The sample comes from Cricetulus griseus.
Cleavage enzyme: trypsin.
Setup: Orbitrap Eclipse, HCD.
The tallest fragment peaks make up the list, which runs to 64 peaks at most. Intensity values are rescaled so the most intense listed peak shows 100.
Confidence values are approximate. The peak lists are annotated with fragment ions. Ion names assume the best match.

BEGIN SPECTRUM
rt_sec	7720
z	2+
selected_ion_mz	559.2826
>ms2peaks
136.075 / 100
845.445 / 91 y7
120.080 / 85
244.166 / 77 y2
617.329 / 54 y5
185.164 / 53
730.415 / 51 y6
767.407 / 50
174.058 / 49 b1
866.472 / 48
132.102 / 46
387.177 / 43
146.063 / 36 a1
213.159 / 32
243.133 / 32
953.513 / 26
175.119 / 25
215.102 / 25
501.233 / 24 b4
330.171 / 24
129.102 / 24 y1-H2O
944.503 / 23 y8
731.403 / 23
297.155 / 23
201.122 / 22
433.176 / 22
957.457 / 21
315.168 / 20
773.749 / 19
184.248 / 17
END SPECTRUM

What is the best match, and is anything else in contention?
[Acetyl]-MVDIMELPK [99%]

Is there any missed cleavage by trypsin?
No missed sites.